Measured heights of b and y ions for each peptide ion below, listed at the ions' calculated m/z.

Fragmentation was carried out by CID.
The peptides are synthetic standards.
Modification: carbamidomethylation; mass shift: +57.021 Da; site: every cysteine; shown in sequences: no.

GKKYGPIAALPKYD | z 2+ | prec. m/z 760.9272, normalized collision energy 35
999.599 | 1000 b10; 694.408 | 840 b13 2+; 522.256 | 520 y4; 668.369 | 420 y12 2+; 744.440 | 230 b7; 1207.636 | 230 y11
612.877 | 220 b12 2+; 1044.572 | 200 y10; 886.515 | 160 b9; 522.790 | 150 y10 2+; 635.340 | 140 y5; 815.477 | 130 b8
477.282 | 120 b4; 987.551 | 100 y9; 706.377 | 90 y6; 732.417 | 90 y13 2+; 777.414 | 90 y7; 534.303 | 70 b5
389.211 | 60 y7 2+; 425.203 | 60 y3; 631.356 | 60 b6; 548.829 | 50 b11 2+; 314.219 | 40 b3; 1335.731 | 40 y12
500.303 | 30 b10 2+; 604.322 | 30 y11 2+; 1096.651 | 30 b11; 297.108 | 20 y2; 1224.746 | 20 b12; 443.761 | 10 b9 2+
445.753 | 10 y8 2+; 494.279 | 10 y9 2+

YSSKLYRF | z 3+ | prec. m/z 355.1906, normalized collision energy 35
450.751 | 1000 y7 2+; 407.235 | 350 y6 2+; 251.103 | 50 b2; 485.251 | 50 y3; 166.086 | 40 y1; 299.671 | 40 y4 2+
449.743 | 40 b7 2+; 598.335 | 30 y4; 322.187 | 20 y2; 338.135 | 20 b3; 363.719 | 20 y5 2+; 233.618 | 10 b4 2+

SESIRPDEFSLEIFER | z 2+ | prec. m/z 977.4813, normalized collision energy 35
869.444 | 1000 y14 2+; 785.379 | 920 b7; 1169.584 | 900 y9; 1381.663 | 580 y11; 1390.649 | 320 b12; 1040.541 | 260 y8
564.314 | 250 y4; 573.299 | 190 b5; 914.421 | 180 b8; 1779.844 | 140 b15; 1503.733 | 100 b13; 893.473 | 90 y7
825.928 | 80 y13 2+; 1261.606 | 70 b11; 574.765 | 50 b10 2+; 693.357 | 50 y5; 769.386 | 50 y12 2+; 1061.490 | 50 b9
451.230 | 40 y3; 695.828 | 40 b12 2+; 806.441 | 40 y6; 1148.522 | 40 b10; 1284.611 | 30 y10; 1650.801 | 30 b14
304.114 | 20 b3; 752.370 | 20 b13 2+; 933.965 | 20 y15 2+; 417.198 | 10 b4; 631.307 | 10 b11 2+; 670.352 | 10 b6
691.335 | 10 y11 2+

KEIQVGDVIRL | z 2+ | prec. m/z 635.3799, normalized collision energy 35
672.404 | 1000 y6; 771.472 | 750 y7; 1012.615 | 680 y9; 500.355 | 590 y4; 899.531 | 510 y8; 1141.658 | 480 y10
569.833 | 410 b10 2+; 770.404 | 380 b7; 598.356 | 200 b5; 371.229 | 130 b3; 615.382 | 100 y5; 288.203 | 90 y2
258.145 | 70 b2; 401.287 | 70 y3; 982.557 | 70 b9; 499.287 | 40 b4; 571.332 | 40 y10 2+; 869.473 | 40 b8
655.377 | 30 b6; 450.269 | 10 y8 2+

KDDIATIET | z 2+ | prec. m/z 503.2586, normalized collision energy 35
886.452 | 1000 b8; 757.409 | 980 b7; 443.729 | 670 b8 2+; 472.240 | 420 b4; 644.325 | 390 b6; 543.277 | 380 b5
463.240 | 320 y4; 249.108 | 300 y2; 534.277 | 240 y5; 362.192 | 200 y3; 379.208 | 70 b7 2+; 359.156 | 30 b3
244.129 | 20 b2; 647.361 | 20 y6

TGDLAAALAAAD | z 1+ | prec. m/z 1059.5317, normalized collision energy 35
926.494 | 1000 b11; 855.457 | 790 b10; 784.420 | 380 b9; 713.383 | 110 b8; 600.299 | 50 b7; 602.314 | 10 y7
958.484 | 10 y11

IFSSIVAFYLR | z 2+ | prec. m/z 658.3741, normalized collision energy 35
768.440 | 1000 y6; 1055.588 | 670 y9; 669.372 | 540 y5; 881.524 | 460 y7; 598.335 | 280 y4; 548.308 | 270 b5
451.266 | 210 y3; 261.160 | 180 b2; 968.556 | 160 y8; 647.376 | 150 b6; 601.832 | 120 y10 2+; 718.413 | 110 b7
435.224 | 100 b4; 288.203 | 70 y2; 348.192 | 70 b3; 865.482 | 70 b8; 1141.629 | 40 b10; 1202.657 | 40 y10
1028.545 | 30 b9; 528.298 | 20 y9 2+

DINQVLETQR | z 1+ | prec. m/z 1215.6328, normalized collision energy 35
1100.606 | 1000 y9; 404.225 | 60 y3; 570.288 | 50 b5; 987.522 | 40 y8; 471.220 | 30 b4; 745.420 | 30 y6
873.479 | 30 y7; 533.268 | 20 y4; 646.352 | 20 y5; 683.372 | 20 b6; 812.415 | 20 b7; 913.463 | 10 b8

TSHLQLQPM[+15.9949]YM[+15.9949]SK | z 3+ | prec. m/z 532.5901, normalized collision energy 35
788.332 | 1000 y6; 394.669 | 990 y6 2+; 404.719 | 480 b7 2+; 808.431 | 360 b7; 515.241 | 180 y8 2+; 567.289 | 100 b5
680.373 | 100 b6; 340.690 | 80 b6 2+; 544.244 | 50 y4; 681.813 | 50 b11 2+; 458.699 | 40 y7 2+; 439.230 | 30 b4
691.279 | 30 y5; 381.180 | 20 y3; 453.246 | 20 b8 2+; 579.270 | 20 y9 2+; 725.329 | 20 b12 2+; 234.145 | 10 y2
526.763 | 10 b9 2+; 608.295 | 10 b10 2+

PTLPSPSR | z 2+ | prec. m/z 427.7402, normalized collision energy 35
543.289 | 1000 y5; 656.373 | 250 y6; 312.192 | 140 b3; 199.108 | 110 b2; 328.690 | 80 y6 2+; 757.420 | 50 y7
446.236 | 30 y4; 272.148 | 20 y5 2+; 359.204 | 20 y3; 409.245 | 10 b4; 496.277 | 10 b5

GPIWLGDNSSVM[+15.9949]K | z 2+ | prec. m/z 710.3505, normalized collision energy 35
853.372 | 1000 y8; 966.456 | 490 y9; 567.281 | 480 y5; 1152.535 | 270 y10; 681.840 | 240 y12 2+; 576.771 | 180 y10 2+
454.245 | 130 b4; 681.324 | 120 y6; 796.351 | 100 y7; 624.350 | 90 b6; 480.249 | 70 y4; 633.313 | 60 y11 2+
294.148 | 50 y2; 739.377 | 40 b7; 1126.553 | 40 b11; 268.166 | 30 b3; 940.452 | 30 b9; 1273.588 | 30 b12
393.217 | 20 y3; 1027.484 | 20 b10; 1265.620 | 20 y11; 341.165 | 10 y6 2+

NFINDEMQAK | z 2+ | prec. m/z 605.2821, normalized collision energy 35
835.361 | 1000 y7; 948.445 | 1000 y8; 375.203 | 450 b3; 262.119 | 300 b2; 721.319 | 170 y6; 477.249 | 110 y4
548.261 | 70 y9 2+; 218.150 | 60 y2; 346.208 | 50 y3; 489.246 | 50 b4; 1063.451 | 50 b9; 474.726 | 40 y8 2+
992.414 | 40 b8; 733.315 | 30 b6; 864.356 | 20 b7

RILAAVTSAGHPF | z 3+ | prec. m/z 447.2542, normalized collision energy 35
457.219 | 1000 y4; 363.237 | 657 b7 2+; 539.312 | 571 b11 2+; 358.672 | 543 y7 2+; 615.289 | 486 y6; 528.257 | 343 y5
166.086 | 257 y1; 263.139 | 257 y2; 624.419 | 257 b6; 587.838 | 200 b12 2+; 308.148 | 171 y6 2+; 312.713 | 171 b6 2+
383.277 | 143 b3; 408.206 | 143 y8 2+; 525.351 | 143 b5; 716.336 | 143 y7; 406.753 | 114 b8 2+; 725.467 | 114 b7
229.113 | 86 y4 2+; 400.198 | 86 y3; 535.785 | 57 y11 2+